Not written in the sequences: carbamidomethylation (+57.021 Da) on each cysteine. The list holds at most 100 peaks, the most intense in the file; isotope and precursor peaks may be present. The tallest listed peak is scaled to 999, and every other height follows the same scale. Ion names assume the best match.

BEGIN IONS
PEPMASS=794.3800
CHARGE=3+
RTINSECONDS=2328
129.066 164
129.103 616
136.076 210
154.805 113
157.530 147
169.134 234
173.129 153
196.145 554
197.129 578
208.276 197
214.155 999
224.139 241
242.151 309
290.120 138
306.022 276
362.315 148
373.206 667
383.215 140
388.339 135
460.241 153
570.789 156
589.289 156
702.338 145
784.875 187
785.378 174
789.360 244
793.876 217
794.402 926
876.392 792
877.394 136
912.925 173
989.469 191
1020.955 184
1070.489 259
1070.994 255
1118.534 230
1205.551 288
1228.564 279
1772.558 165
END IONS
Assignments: 373.206 y3 +PEK, 460.241 y4 +S, 589.289 y5 +E, 789.360 y7 +AE, 876.392 y8 +S, 989.469 y9 +L, 1118.534 y10 +E, 1205.551 y11 +S, 912.925 y16^2, 1020.955 y18^2 +SE, 1070.489 y19^2 +V, 242.151 b2 +QI, 129.103 y1-18, 224.139 b2-18, 702.338 b6-18, 214.155 a2, 136.076 imm Y, 877.394 y8+i, 1070.994 y19^2+i
ID: QIVSEYAEKQSELSAEESPEK, very strong, 99%
Modifications: none; Calculated mass: 2380.1282 Da; Precursor mass error: -4.2 ppm; Intensity explained: 55%; Bonds covered: 11 of 20; Protein: Coiled-coil domain-containing protein 93 (CCDC93, Q567U6); Organism: Homo sapiens

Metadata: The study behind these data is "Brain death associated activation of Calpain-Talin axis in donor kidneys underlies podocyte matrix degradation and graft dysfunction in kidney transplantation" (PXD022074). Derived from Homo sapiens. The sample: run type: fraction series; material: kidney cortex biopsy, pooled; fraction: gel slice 10. Proteins were subjected to digestion with trypsin. Recorded on Q Exactive HF.